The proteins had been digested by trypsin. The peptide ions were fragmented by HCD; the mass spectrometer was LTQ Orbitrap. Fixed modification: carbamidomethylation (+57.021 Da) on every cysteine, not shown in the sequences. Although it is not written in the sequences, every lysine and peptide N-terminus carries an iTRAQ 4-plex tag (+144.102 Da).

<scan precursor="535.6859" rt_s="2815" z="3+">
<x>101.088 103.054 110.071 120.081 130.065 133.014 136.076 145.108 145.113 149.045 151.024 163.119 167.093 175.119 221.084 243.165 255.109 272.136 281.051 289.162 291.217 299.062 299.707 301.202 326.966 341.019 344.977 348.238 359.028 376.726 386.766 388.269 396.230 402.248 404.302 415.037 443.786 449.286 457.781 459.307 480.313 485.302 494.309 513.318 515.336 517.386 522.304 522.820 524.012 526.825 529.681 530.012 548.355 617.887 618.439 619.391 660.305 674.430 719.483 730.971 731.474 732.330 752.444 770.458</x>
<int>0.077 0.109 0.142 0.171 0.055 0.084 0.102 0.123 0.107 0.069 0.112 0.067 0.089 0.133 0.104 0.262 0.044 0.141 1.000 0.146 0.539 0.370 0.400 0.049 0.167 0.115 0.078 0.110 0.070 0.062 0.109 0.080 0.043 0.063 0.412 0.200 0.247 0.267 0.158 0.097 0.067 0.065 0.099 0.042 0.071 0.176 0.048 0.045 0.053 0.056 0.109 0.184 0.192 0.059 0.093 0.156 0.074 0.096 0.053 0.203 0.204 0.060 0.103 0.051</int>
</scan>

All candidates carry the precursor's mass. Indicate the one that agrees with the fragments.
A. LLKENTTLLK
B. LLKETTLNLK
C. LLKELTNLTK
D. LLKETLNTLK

A
Count the b and y ions that match: 10 for A, 5 for B, 5 for C and 6 for D.

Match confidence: strong, 90%
Fragment assignments: 291.22 y(1) | 386.77 b(4)++ | 404.30 y(2) | 443.79 b(5)++ | 485.30 b(6)-H2O++ | 494.31 b(6)++ | 515.34 internal LKE | 517.39 y(3) | 529.68 precursor-H2O+++ | 530.01 precursor-NH3+++ | 617.89 y(8)++ | 618.44 y(4) | 674.43 y(9)++ | 719.48 y(5)